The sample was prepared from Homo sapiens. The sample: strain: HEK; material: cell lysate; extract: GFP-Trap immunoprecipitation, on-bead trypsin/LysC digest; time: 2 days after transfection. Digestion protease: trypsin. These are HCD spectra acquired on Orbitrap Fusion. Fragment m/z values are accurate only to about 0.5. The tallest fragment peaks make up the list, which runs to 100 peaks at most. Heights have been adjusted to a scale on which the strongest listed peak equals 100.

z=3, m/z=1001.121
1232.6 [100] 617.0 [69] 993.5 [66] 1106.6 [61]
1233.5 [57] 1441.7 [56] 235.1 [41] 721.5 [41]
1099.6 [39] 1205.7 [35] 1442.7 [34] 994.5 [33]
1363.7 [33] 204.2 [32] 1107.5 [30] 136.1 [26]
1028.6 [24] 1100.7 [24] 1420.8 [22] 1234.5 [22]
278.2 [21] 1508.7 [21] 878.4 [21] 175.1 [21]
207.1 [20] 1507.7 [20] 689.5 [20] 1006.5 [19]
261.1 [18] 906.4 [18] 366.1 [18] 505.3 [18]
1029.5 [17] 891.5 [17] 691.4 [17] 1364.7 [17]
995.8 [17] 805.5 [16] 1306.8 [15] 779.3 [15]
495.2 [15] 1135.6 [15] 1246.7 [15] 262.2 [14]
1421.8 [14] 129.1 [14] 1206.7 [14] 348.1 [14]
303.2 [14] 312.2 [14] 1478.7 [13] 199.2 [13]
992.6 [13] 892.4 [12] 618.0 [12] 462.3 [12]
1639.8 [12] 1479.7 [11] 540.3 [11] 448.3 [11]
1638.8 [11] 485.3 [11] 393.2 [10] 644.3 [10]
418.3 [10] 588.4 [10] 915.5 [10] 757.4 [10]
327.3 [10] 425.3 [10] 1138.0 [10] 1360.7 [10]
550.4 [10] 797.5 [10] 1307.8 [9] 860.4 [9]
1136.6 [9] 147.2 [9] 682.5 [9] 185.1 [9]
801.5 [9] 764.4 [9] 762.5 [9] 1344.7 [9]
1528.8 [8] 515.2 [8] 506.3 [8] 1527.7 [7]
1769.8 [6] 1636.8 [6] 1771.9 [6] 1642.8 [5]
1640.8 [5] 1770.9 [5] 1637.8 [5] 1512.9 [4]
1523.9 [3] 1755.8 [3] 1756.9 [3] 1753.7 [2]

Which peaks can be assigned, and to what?
175.1 y1 | 312.2 y2 | 425.3 y3 | 588.4 y4 | 689.5 y5 | 891.5 y7 | 1006.5 y8 | 1135.6 y9 | 1232.6 y10 | 617.0 y10^2 | 1363.7 y11 | 682.5 y11^2 | 1478.7 y12 | 1755.8 y14 | 878.4 y14^2 | 801.5 b7 | 915.5 b8 | 1028.6 b9 | 515.2 b9^2 | 550.4 b10^2 | 1246.7 b11 | 1360.7 b12 | 1523.9 b13 | 762.5 b13^2 | 1638.8 b14 | 1769.8 b15 | 1099.6 b10 or b19^2 | 136.1 immonium Y | 892.4 y7+i | 1029.5 b9+i | 1136.6 y9+i | 1233.5 y10+i | 1364.7 y11+i | 1479.7 y12+i | 1639.8 b14+i | 1756.9 y14+i | 1770.9 b15+i

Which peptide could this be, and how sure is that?
#1 GMDIERVNIAFNYDMPEDSDTYLHR [0.99]

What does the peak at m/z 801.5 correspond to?
Identity of m/z 801.5: b7 - the first 7 residues (GMDIERV), charge 1+.